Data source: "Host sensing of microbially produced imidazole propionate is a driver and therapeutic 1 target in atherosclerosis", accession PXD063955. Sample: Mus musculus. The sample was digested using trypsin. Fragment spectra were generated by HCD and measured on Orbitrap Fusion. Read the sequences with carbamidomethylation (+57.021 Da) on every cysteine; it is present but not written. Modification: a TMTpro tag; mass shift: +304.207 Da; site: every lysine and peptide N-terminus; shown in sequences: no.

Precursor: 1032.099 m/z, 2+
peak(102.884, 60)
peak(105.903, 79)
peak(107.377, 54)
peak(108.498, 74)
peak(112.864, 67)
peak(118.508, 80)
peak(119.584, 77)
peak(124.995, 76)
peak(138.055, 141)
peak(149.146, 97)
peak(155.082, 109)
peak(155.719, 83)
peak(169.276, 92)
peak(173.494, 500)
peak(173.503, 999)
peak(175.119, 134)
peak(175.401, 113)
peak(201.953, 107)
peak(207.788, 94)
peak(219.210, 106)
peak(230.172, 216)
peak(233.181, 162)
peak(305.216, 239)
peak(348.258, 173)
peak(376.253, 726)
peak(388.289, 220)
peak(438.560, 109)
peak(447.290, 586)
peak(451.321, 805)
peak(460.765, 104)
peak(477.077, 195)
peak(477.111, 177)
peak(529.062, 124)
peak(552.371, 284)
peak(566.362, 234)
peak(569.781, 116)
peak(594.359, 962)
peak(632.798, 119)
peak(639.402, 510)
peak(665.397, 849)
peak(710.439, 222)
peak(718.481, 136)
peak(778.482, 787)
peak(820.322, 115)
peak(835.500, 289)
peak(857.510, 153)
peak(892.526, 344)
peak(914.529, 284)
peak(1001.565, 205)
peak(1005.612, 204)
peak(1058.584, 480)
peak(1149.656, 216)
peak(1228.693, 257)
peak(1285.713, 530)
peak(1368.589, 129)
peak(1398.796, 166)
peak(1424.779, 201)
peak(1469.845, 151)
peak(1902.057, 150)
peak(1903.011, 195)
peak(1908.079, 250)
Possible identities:
  AAFALGGLGSGFASTK - 0.90
From protein: Multifunctional protein CAD (Cad, B2RQC6) | Protein positions: 556-571 | Protein's organism: Mus musculus | Observed mass: 2062.183 Da
Interpreted peaks:
mz,ion
594.359,b3+
665.397,b4+
451.321,y1+
778.482,b5+
376.253,b1+
447.290,b2+
1285.713,y11+
639.402,y3+
1058.584,y8+
892.526,b7+
835.500,b6+
552.371,y2+
914.529,y6+
1228.693,y10+
305.216,tag ion
566.362,a3+
710.439,y4+
1149.656,b10+
1001.565,y7+
1005.612,b8+
1424.779,b13+
348.258,a1+
1398.796,y12+
857.510,y5+
1469.845,y13+